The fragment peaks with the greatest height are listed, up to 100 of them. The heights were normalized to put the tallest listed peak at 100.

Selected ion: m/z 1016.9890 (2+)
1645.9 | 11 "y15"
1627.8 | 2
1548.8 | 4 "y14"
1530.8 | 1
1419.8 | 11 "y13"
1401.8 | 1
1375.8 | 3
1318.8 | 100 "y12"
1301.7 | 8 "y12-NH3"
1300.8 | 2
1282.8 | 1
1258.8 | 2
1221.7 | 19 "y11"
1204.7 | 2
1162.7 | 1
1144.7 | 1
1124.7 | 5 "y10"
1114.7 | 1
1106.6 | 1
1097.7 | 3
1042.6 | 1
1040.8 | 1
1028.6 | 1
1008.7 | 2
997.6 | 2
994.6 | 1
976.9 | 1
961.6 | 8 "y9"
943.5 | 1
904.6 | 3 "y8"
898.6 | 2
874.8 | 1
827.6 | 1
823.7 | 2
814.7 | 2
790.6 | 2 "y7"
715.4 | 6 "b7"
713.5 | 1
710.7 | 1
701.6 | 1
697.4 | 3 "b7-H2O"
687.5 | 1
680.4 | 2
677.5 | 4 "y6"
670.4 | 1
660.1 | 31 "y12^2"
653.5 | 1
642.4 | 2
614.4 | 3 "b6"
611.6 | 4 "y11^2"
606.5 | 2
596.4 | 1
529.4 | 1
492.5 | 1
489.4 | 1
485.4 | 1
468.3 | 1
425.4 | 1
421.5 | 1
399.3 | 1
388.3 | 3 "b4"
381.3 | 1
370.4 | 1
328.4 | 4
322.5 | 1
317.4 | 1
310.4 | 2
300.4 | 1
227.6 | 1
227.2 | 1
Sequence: ASNDPETPPYGNIANAVFR
Confidence in the match: 99%
Other candidates: nothing close
Mods: none
Chemical formula: C89H133N25O30
Calculated mass: 2031.9650 Da
Mass error: -0.8 ppm
Explained intensity: 74%
Order not shown by the fragments: A1-D4, A14-R19

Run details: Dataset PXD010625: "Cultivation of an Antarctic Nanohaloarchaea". Experimental condition: run type: fraction series; organism: Candidatus Nanohaloarchaeum antarcticus with Halorubrum lacusprofundi (enrichment co-culture); material: cells (whole cell protein extract); extract: SDS-PAGE gel slice, in-gel trypsin digest; fraction: gel slice below 52 kDa. Enzyme: trypsin. Instrument used: Orbitrap Fusion Lumos. MS2 resolution: low (0.5 m/z tolerance).